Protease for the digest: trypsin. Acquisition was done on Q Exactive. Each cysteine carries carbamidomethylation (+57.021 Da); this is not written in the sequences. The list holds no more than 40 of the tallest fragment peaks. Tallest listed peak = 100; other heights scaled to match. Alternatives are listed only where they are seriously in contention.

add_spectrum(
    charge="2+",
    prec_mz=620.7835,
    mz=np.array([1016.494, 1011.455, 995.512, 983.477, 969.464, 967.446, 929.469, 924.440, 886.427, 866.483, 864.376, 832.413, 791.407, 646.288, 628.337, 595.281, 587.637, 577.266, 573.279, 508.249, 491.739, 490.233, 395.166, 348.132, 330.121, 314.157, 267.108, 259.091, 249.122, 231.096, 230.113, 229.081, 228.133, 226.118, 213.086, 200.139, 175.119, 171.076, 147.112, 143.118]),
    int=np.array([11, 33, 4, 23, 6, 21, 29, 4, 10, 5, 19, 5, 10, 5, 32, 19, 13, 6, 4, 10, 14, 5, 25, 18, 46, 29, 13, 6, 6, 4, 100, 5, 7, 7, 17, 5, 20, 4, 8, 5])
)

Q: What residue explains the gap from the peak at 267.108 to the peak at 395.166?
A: The step is 128.058; glutamine (Q) has residue mass 128.059 and matches it.

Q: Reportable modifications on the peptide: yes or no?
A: No modification to report.

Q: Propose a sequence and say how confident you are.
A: EHQISPGDFPN
Assignment confidence: 0.99

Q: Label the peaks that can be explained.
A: y2-NH3+ = 213.086, y2+ = 230.113, b2+ = 267.108, b3+ = 395.166, b4+ = 508.249, b5-H2O+ = 577.266, b5+ = 595.281, y6+ = 646.288, b8+ = 864.376, b9+ = 1011.455

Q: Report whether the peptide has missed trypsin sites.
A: No.